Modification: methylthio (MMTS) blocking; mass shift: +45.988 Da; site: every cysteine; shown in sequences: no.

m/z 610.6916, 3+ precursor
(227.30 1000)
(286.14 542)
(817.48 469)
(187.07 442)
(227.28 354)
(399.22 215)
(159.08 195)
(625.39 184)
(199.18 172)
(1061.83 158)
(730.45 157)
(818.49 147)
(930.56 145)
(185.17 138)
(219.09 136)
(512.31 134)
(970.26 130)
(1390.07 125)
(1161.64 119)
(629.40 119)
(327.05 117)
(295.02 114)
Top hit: DAVLLLSSTISTLQLQK - 0.99
Calculated mass: 1829.0510 Da
Bond coverage: 9 of 16
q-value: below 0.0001
Neutral mass: 1829.053 Da
Peak assignments: 159.08 = a2 | 187.07 = b2 | 286.14 = b3 | 399.22 = b4 | 512.31 = b5 | 625.39 = b6 | 629.40 = y5 | 730.45 = y6 | 817.48 = y7 | 930.56 = y8

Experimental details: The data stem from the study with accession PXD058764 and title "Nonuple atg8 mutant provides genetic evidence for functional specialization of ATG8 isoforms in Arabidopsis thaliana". Sample: Arabidopsis thaliana. Recorded for this sample: strain: Col-0; material: seedlings, 7-day-old; extract: streptavidin pull-down of biotinylated proteins, on-bead trypsin digest. Digest: trypsin. Instrument and fragmentation method: Orbitrap Exploris 480, HCD.